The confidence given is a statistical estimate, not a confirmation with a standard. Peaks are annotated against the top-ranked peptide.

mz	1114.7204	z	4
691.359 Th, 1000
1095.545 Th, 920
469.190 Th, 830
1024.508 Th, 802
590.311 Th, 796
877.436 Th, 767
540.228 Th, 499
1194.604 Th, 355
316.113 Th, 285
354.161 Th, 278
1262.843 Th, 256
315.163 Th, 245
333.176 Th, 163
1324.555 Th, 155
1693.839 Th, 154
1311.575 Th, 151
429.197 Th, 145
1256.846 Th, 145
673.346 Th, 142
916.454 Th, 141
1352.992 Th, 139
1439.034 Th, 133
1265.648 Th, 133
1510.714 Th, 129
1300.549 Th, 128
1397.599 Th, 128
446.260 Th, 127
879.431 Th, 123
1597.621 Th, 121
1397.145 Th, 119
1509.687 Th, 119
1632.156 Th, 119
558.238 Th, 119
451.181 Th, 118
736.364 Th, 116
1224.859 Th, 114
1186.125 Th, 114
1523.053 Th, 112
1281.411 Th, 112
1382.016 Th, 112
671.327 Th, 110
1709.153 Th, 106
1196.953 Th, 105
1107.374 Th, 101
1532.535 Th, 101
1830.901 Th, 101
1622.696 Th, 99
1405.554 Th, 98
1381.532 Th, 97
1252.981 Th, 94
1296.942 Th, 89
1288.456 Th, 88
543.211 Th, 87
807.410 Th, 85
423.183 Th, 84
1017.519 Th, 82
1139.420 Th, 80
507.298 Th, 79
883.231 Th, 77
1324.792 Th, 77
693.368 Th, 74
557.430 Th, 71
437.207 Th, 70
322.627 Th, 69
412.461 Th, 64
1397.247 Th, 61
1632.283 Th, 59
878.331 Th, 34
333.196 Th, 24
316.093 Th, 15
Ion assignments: 333.176: y3 | 446.260: y4 | 590.311: y6 | 691.359: y7 | 877.436: y8 | 1024.508: y9 | 1095.545: y10 | 1194.604: y11 | 1265.648: y12 | 1693.839: y16 | 1830.901: y17 | 558.238: b5 | 671.327: b6 | 1382.016: b24(2+) | 315.163: y3-H2O | 673.346: y7-H2O | 354.161: b3-H2O | 469.190: b4-H2O | 540.228: b5-H2O | 316.113: int. EDA | 429.197: int. LEDA
Suggested sequence: ELEDALDDC[Carbamidomethyl]DRGC[Carbamidomethyl]DTADC[Carbamidomethyl]NDDAVHALDEAVAFWTGSLEGK, probability 90%
PTMs: carbamidomethylation on C9, carbamidomethylation on C13 and carbamidomethylation on C18; Calculated monoisotopic mass: 4454.8486 Da; Mass error: +0.9 ppm; Explained intensity: 62%

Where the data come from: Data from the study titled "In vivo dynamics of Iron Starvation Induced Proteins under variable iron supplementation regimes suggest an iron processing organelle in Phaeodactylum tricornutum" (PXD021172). The sample was taken from Phaeodactylum tricornutum. Sample details: material: cells. Protein digestion was performed with trypsin. MS/MS acquired on Q Exactive Plus.